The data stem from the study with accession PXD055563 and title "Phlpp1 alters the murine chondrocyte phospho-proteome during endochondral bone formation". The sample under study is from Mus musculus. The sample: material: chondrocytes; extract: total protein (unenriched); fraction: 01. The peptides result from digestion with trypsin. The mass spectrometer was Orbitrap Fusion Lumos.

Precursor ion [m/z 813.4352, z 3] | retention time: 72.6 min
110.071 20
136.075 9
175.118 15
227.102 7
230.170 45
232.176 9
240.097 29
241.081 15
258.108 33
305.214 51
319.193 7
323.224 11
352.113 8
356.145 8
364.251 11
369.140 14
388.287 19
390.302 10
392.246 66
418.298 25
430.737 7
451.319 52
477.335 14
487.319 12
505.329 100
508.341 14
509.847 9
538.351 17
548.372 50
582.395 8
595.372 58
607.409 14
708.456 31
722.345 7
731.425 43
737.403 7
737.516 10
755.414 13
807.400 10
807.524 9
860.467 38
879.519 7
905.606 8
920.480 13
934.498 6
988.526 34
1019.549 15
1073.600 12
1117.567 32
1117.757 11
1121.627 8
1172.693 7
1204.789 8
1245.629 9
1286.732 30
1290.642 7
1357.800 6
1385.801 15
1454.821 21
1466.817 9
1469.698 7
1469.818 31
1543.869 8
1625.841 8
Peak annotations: y1 +K[TMTpro] 451.319, y2 +S 538.351, y3 +G 595.372, y4 +I 708.456, y5 +V 807.524, b1 +[TMTpro]-S 392.246, b2 +L 505.329, b4 +PE 731.425, b5 +E 860.467, b6 +Q 988.526, b7 +E 1117.567, b8 +Q 1245.629, b2-H2O 487.319, a1 364.251, a2 477.335, int(PE) 227.102, int(EQ-H2O) 240.097, int(EQ) 258.108, int(PEE) 356.145, cleaved tag 305.214
ID: [TMTpro]-SLPEEQEQEQEVIGSK[TMTpro] (secure)
Calculated mass: 2437.2833 Da; Mass error: +0.2 ppm; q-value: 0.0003; Source protein: Neurogenic locus notch homolog protein 2 (Notch2, O35516); Order not fixed by the main ion series: P3-E4, E9-E11